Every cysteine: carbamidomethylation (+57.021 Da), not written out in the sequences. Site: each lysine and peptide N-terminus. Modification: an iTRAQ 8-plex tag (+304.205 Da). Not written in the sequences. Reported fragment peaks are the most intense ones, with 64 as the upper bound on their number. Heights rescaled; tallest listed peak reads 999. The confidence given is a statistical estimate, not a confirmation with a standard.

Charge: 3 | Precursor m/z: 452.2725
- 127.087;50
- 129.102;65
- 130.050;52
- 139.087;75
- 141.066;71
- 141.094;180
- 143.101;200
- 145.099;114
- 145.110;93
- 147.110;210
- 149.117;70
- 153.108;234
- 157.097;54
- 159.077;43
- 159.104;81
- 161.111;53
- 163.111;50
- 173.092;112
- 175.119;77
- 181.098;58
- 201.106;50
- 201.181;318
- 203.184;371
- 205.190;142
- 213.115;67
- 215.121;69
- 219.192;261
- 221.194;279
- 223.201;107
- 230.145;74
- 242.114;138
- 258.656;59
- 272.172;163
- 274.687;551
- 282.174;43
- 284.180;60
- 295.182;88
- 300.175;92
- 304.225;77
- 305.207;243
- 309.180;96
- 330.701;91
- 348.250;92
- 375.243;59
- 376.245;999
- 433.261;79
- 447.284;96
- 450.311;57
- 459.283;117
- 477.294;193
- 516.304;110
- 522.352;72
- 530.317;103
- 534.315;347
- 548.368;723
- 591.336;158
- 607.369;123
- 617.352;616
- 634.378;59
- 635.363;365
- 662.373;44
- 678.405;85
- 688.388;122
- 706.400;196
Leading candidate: ATGTATPK
How sure: 99%
Could also be: none
PTMs: only the fixed ones; Theoretical neutral mass: 1353.8077 Da; Mass error: -8.9 ppm; Bonds covered: 6 of 7; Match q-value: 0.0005; Precursor neutral mass: 1353.796 Da; Order not shown by the fragments: P7-K8
Fragment assignments: 548.368 [y2], 274.687 [y2 2+], 376.245 [b1], 477.294 [b2], 534.315 [b3], 635.363 [b4], 706.400 [b5], 459.283 [b2-H2O], 516.304 [b3-H2O], 617.352 [b4-H2O], 688.388 [b5-H2O], 348.250 [a1], 607.369 [a4], 678.405 [a5], 141.066 [internal TG-H2O], 159.077 [internal TG], 173.092 [internal TA]

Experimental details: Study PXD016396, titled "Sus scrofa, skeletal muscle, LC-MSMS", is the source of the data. Taxon: Sus scrofa domesticus. The sample: run type: fraction series; strain: Duroc x Landrace x Large White crossbred; material: longissimus dorsi skeletal muscle; multiplexed diets: control (1.31% lysine), lysine deficiency (0.83% lysine), lysine rescue, pooled reference; fraction: 10. Digestion protease: trypsin. How were the spectra acquired? On Orbitrap Fusion, using HCD.